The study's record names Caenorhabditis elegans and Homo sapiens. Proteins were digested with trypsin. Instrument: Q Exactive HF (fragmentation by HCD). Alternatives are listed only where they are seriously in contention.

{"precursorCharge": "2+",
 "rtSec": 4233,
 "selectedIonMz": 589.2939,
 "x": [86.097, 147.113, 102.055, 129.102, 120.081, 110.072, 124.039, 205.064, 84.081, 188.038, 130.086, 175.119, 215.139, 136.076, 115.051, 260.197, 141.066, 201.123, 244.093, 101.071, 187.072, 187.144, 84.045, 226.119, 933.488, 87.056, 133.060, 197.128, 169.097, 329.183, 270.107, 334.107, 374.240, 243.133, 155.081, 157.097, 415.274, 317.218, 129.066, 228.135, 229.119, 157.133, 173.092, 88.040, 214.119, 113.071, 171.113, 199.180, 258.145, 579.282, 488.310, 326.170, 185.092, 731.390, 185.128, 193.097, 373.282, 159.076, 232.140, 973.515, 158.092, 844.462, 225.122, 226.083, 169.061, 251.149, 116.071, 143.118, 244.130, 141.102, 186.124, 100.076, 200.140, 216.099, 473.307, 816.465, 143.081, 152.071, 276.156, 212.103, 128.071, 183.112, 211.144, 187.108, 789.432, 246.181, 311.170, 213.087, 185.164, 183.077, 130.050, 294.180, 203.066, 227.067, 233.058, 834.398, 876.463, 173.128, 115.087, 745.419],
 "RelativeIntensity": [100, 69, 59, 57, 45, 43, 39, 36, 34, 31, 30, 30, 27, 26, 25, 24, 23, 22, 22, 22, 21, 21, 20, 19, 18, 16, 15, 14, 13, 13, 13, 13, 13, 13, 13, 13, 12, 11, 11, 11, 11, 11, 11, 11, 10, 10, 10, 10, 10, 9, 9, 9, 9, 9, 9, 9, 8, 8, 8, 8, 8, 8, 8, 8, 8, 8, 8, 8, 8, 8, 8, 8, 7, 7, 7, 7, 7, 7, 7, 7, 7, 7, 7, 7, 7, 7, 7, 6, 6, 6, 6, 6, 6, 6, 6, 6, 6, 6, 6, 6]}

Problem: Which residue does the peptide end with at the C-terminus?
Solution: Lysine, K.

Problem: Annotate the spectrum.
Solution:
ion	m/z
immonium E-H2O	84.045
immonium K-NH3	84.081
immonium L/I	86.097
immonium N	87.056
immonium E	102.055
y1-H2O	129.102
y1-NH3	130.086
b2-CH4SO	141.066
y1	147.113
b2	205.064
y2	260.197
b3-CH4SO	270.107
b3	334.107
y3	374.240
y4	473.307
y6	731.390
y8	973.515

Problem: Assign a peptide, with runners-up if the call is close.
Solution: GM[Oxidation]ELEEVNLK
How sure: 99%

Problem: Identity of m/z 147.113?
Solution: The annotation at m/z 147.113 is y1, which stands for the last residue (K), charge 1+.

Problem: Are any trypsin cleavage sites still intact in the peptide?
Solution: Zero missed sites.

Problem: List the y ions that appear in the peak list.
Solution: y1, y2, y3, y4, y6 and y8.

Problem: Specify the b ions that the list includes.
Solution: b2 and b3.